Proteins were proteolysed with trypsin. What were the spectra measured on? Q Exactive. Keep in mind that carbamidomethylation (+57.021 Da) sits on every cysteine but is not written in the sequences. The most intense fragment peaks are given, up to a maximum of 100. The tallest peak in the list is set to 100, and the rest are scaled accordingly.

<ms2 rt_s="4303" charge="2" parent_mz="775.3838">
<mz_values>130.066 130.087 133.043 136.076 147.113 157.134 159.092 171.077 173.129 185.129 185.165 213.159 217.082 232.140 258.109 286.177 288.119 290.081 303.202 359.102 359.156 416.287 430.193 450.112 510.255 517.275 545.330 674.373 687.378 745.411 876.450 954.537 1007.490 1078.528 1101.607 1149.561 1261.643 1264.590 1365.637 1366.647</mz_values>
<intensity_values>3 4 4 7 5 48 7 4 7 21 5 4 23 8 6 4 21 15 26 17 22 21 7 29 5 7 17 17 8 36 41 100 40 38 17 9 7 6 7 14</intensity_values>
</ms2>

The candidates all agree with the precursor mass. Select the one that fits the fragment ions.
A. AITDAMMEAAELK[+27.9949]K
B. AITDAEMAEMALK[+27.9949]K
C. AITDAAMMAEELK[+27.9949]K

C fits best. The b and y ions that match come to 10 for A, 9 for B and 14 for C.

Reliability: fairly high, 90%
What each peak is: 147.113 y1, 303.202 y2, 416.287 y3, 545.330 y4, 674.373 y5, 745.411 y6, 876.450 y7, 1007.490 y8, 1078.528 y9, 1149.561 y10, 1264.590 y11, 1365.637 y12, 185.129 b2, 286.177 b3, 130.087 y1-NH3, 157.134 a2, 217.082 TD internal, 258.109 DAA internal, 288.119 TDA internal, 359.156 TDAA internal